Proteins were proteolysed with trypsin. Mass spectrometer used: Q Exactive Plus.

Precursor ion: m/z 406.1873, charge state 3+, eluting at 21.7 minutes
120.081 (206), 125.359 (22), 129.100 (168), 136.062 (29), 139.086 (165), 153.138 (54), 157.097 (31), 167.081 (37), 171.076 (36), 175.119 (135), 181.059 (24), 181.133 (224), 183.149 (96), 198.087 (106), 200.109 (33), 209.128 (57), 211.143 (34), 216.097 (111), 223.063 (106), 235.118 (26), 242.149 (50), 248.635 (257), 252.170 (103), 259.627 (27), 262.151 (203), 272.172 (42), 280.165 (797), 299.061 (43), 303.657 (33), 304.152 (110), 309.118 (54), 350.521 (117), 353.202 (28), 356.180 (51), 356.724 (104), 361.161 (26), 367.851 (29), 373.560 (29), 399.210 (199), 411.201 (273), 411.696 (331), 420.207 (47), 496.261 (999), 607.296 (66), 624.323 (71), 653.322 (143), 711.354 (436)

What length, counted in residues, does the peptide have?
Its length is 10 residues.

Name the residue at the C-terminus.
Arginine, i.e. R.

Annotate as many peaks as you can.
y1 +R at 175.119, y2 +S at 262.151, y3 +H at 399.210, y3²⁺ at 200.109, y4 +P at 496.261, y4²⁺ at 248.635, y5 +Q at 624.323, y6 +S at 711.354, y6²⁺ at 356.180, y7²⁺ +Q at 420.207, y9³⁺ +PL at 350.521, y5-NH3 at 607.296, y5-H2O²⁺ at 303.657, y5-NH3²⁺ at 304.152, y7-H2O²⁺ at 411.201, y7-NH3²⁺ at 411.696, b2-H3PO4 at 167.081, b3-H3PO4 at 280.165, internal-PL-CO at 183.149, internal-QS-H2O at 198.087, internal-PL at 211.143, internal-QS at 216.097, internal-PH at 235.118, internal-LQ at 242.149

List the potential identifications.
S[Phospho]PLQSQPHSR - 99%